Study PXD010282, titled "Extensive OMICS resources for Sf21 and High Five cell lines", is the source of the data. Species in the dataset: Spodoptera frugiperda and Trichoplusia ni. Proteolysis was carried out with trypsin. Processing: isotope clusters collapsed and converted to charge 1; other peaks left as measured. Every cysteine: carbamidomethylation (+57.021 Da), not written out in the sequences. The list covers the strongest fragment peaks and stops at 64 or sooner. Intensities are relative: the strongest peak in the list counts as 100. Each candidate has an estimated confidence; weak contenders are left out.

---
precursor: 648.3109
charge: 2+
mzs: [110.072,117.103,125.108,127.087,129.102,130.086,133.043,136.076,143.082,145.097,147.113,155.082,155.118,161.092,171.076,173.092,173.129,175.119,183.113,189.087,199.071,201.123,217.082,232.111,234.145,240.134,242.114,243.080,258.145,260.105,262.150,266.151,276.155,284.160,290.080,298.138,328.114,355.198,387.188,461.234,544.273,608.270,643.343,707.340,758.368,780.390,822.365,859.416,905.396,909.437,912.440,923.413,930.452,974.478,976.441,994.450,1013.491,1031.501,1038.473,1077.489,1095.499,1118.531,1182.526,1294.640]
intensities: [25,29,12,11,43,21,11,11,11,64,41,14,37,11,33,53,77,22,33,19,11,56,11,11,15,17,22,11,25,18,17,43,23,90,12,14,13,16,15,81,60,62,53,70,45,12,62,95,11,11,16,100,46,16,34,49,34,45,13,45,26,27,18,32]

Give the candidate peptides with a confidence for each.
LSTATDVM[Oxidation]GQEK (99%)

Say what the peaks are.
mz,ion
129.102,y1-H2O
130.086,y1-NH3
145.097,internal-TA-CO
147.113,y1
155.082,internal-TA-H2O
161.092,internal-ST-CO
171.076,internal-ST-H2O
173.092,internal-TA
173.129,a2
183.113,b2-H2O
189.087,internal-ST
199.071,internal-TD-H2O
201.123,b2
217.082,internal-TD
258.145,y2-H2O
276.155,y2
284.160,b3-H2O
355.198,b4-H2O
387.188,y3-NH3
461.234,y4
544.273,y5-CH4SO
608.270,y5
643.343,y6-CH4SO
707.340,y6
758.368,y7-CH4SO
822.365,y7
859.416,y8-CH4SO
905.396,y8-H2O
923.413,y8
930.452,y9-CH4SO
976.441,y9-H2O
994.450,y9
1031.501,y10-CH4SO
1077.489,y10-H2O
1095.499,y10
1118.531,y11-CH4SO
1182.526,y11

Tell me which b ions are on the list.
b2.

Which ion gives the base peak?
m/z: 923.413 | Ion: y8 | Description: the last 8 residues (TDVMGQEK), charge 1+